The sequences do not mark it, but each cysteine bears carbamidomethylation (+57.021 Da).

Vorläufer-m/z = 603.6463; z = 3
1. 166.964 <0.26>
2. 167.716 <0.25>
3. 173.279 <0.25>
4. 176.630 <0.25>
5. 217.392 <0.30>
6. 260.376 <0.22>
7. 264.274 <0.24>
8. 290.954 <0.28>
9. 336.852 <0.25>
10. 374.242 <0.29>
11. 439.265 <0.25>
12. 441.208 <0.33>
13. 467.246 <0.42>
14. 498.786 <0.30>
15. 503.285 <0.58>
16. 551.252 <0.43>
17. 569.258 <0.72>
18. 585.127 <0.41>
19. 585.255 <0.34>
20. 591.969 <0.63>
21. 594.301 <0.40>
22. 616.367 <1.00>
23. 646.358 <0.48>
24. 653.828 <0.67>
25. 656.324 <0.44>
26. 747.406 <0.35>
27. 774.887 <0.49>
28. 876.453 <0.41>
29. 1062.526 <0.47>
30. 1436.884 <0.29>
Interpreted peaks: 374.242 y3 +LNK | 503.285 y4 +E | 616.367 y5 +L | 467.246 y7++ +WM | 646.358 b6 | 747.406 b7 +T | 876.453 b8 +E | 1062.526 b9 +W
Possible peptides:
  ASLVQFTEWMLELNK - 99%
Molecular formula: C83H129N19O24S; Precursor mass error: -0.4 ppm; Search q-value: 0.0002; Observed mass: 1807.917 Da; Peptide ends: one end was not made by the enzyme

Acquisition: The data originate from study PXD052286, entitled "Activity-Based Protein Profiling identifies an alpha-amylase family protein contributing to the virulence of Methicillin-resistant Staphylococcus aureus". The origin of the sample is Staphylococcus aureus. Recorded for this sample: strain: USA300 JE2; material: cells; medium: tryptic soy agar with 100 mM MgCl2; time: 24 h growth; extract: streptavidin enrichment of probe-labelled proteins. Proteolysis was carried out with trypsin. Spectra were acquired by CID fragmentation; the instrument was LTQ Orbitrap.